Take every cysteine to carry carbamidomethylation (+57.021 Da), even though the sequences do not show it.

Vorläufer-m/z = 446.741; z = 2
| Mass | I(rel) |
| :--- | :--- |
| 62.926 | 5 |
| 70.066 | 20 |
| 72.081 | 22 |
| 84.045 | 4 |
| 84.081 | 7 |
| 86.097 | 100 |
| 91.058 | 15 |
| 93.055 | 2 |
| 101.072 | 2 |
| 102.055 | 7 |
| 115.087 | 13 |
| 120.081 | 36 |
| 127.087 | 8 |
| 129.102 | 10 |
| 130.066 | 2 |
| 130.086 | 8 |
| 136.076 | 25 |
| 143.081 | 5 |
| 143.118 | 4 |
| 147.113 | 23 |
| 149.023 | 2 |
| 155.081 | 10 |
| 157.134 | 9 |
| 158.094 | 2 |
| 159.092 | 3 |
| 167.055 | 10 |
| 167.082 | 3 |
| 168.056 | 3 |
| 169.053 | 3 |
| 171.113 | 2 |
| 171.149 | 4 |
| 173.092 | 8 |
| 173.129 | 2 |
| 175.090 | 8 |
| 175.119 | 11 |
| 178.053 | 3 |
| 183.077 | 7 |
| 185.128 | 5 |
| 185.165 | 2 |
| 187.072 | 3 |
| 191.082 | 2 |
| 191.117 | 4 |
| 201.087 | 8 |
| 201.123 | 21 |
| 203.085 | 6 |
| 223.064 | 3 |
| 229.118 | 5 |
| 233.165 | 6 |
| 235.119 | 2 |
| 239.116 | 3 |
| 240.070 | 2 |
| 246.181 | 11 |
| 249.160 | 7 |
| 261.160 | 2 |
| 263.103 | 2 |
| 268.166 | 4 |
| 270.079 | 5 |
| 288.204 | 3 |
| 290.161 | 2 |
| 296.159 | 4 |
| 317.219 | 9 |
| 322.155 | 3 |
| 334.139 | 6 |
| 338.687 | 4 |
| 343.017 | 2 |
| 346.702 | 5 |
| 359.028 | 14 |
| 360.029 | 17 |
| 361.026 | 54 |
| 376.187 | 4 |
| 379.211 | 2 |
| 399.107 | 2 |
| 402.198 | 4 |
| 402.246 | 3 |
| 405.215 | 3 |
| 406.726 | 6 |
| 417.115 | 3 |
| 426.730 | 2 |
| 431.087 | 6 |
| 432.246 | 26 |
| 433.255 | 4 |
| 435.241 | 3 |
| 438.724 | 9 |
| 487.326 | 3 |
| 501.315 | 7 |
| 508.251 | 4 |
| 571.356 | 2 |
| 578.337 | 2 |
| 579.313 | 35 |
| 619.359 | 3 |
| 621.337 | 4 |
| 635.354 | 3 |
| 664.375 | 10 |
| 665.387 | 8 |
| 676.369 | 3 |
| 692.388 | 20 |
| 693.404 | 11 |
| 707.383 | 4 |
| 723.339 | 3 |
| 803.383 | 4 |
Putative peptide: EALFDAVK
Reliability: confident, 99%
Theoretical neutral mass: 891.4702 Da | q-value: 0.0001 | Source protein: Argininosuccinate lyase (argH, P73257) | Protein's organism: Synechocystis sp. | Precursor neutral mass: 891.467 Da | Order not shown by the fragments: E1-A2
Explained peaks: 72.081 -> V immonium, 84.045 -> E-18 immonium, 84.081 -> K-17 immonium, 86.097 -> L/I immonium, 102.055 -> a1, 120.081 -> F immonium, 129.102 -> y1-18, 130.086 -> y1-17, 147.113 -> y1, 173.092 -> a2, 183.077 -> b2-18, 201.087 -> b2, 246.181 -> y2, 290.161 -> y5^2, 296.159 -> b3-18, 317.219 -> y3, 334.139 -> internal FDA, 346.702 -> y6^2, 376.187 -> internal LFD, 432.246 -> y4, 579.313 -> y5

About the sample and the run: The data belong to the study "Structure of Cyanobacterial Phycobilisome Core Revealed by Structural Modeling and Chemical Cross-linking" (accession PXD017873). In terms of species, the sample is from Synechocystis sp. PCC 6803 substr. GT-S. Cleavage enzyme: trypsin. Spectra were acquired on Q Exactive HF.